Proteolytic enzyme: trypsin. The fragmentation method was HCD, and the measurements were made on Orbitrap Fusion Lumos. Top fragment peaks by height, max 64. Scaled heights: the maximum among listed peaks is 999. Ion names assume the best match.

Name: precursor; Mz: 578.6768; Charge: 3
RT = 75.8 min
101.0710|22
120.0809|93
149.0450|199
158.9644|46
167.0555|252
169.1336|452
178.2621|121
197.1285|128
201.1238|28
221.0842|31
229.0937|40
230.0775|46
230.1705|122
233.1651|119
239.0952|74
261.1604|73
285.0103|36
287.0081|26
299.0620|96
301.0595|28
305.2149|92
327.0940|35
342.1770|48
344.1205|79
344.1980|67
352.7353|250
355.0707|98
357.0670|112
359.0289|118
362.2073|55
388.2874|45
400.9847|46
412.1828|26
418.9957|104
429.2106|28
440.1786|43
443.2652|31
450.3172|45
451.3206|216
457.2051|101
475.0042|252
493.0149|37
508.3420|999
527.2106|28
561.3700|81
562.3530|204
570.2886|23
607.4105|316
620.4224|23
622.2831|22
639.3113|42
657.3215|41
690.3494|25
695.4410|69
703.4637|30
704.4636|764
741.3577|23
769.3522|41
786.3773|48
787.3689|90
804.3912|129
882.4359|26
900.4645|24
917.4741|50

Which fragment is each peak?
120.0809	imm. F
169.1336	int PV-CO
197.1285	int PV
201.1238	int TV
229.0937	int NN
230.0775	int DN
233.1651	a2
261.1604	b2
305.2149	tag ion
342.1770	int NNL
344.1205	int DNN
344.1980	b3-H2O
352.7353	y4^2
362.2073	b3
443.2652	b4-H2O
451.3206	y1
457.2051	int DNNL
508.3420	y2
607.4105	y3
690.3494	b6
704.4636	y4
786.3773	b7-H2O
787.3689	b7-NH3
804.3912	b7
917.4741	b8

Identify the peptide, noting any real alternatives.
IFTVDNNLLPVGK[TMTpro]
Confidence: secure
Runners-up: nothing close